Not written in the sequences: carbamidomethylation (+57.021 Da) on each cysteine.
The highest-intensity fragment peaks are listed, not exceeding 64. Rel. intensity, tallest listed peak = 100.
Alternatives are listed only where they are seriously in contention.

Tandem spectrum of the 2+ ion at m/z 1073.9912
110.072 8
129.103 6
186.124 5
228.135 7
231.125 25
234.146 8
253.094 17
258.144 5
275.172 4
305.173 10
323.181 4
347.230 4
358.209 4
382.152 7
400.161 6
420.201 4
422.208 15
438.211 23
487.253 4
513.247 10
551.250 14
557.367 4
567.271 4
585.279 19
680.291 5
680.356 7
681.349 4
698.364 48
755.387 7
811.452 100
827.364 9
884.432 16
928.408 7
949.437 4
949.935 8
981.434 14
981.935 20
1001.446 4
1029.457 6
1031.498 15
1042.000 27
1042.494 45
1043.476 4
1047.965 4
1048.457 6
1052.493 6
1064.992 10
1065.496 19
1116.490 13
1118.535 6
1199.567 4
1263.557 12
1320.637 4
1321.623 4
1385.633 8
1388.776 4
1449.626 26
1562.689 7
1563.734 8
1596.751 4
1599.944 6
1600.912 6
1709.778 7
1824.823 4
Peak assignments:
275.172  y2 +QK
422.208  y3 +M(ox)
551.250  y4 +E
680.291  y5 +E
827.364  y6 +F
928.408  y7 +T
1029.457  y8 +T
1116.490  y9 +S
1263.557  y10 +F
1449.626  y12 +GE
1709.778  y14 +FI
1824.823  y15 +D
981.434  y16²⁺ +H
186.124  b2 +GK
323.181  b3 +H
438.211  b4 +D
585.279  b5 +F
698.364  b6 +I
755.387  b7 +G
884.432  b8 +E
1031.498  b9 +F
1118.535  b10 +S
1320.637  b12 +TT
1596.751  b14 +FE
129.103  y1-H2O
258.144  y2-NH3
358.209  y3-CH4SO
487.253  y4-CH4SO
1052.493  y9-CH4SO
1199.567  y10-CH4SO
1385.633  y12-CH4SO
949.437  y16-CH4SO²⁺
305.173  b3-H2O
420.201  b4-H2O
567.271  b5-H2O
680.356  b6-H2O
1042.000  p-CH4SO²⁺
1064.992  p-H2O²⁺
253.094  int. HD
400.161  int. HDF
513.247  int. HDFI
110.072  immonium H
949.935  y16-CH4SO²⁺ 13C
981.935  y16²⁺ 13C
1042.494  p-CH4SO²⁺ 13C
1065.496  p-H2O²⁺ 13C
Suggested sequence: GKHDFIGEFSTTFEEM(ox)QK
Probability correct: 99%
Chemical formula: C95H139N23O32S
Theoretical neutral mass: 2145.9677 Da
Precursor mass error: +0.1 ppm
Protein: Copine-7 (CPNE7, Q9UBL6)
Protein's organism: Homo sapiens
Order not shown by the fragments: G1-K2, Q17-K18

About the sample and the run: Organism(s): Homo sapiens. Digest: trypsin. Peptide fragmentation: HCD.